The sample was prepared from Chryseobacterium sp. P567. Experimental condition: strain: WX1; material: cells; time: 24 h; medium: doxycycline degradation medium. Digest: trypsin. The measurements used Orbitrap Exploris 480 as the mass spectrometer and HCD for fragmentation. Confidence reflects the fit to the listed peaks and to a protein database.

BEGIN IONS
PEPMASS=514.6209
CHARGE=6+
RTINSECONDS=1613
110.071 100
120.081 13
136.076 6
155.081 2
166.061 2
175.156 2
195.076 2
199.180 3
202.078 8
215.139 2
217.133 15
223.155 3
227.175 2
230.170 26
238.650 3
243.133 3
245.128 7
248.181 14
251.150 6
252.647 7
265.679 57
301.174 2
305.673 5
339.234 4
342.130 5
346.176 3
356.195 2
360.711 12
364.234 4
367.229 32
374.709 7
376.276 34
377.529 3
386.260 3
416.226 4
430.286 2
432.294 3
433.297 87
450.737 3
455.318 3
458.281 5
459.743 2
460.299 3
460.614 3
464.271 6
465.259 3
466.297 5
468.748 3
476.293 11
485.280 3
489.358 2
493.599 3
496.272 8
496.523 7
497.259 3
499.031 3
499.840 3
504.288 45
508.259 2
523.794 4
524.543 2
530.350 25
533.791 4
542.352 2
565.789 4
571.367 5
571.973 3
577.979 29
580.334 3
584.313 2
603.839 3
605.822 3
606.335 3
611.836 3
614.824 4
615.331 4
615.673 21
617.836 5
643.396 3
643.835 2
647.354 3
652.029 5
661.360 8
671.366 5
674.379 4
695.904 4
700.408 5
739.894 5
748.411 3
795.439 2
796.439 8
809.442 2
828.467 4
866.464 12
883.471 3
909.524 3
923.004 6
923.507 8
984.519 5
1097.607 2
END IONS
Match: [+229.1629]-HHPFTSPK[+229.1629]PEDIHLLETDPGK[+229.1629]
Match probability: 65%
Close rivals: [+229.1629]-HHPFTSPK[+229.1629]PEDIHLIETDPGK[+229.1629] (prob. 30%)
Ion assignments, taking the likeliest candidate:
  376.276 y1
  433.297 y2
  530.350 y3
  265.679 y3++
  367.229 b1
  504.288 b2
  252.647 b2++
  301.174 b3++
  748.411 b4
  374.709 b4++
  468.748 b6++
  695.904 b8++
  464.271 b8+++
  866.464 b11++
  577.979 b11+++
  923.004 b12++
  615.673 b12+++
  661.360 b13+++
  416.226 b5-H2O++
  459.743 b6-H2O++
  339.234 a1
  476.293 a2
  155.081 internal PG
  199.180 internal LL-CO
  215.139 internal LE-CO
  217.133 internal PF-CO
  223.155 internal IH-CO
  227.175 internal LL
  243.133 internal LE
  245.128 internal PF
  251.150 internal IH
  342.130 internal PED
  346.176 internal PFT
  364.234 internal IHL
  455.318 internal PK[+229.1629]
  542.352 internal SPK[+229.1629]
  643.396 internal TSPK[+229.1629]
  796.439 internal PK[+229.1629]PED
  909.524 internal PK[+229.1629]PEDI
  110.071 Imm-H
  120.081 Imm-F
  230.170 intact tag
  923.507 b12++ M+1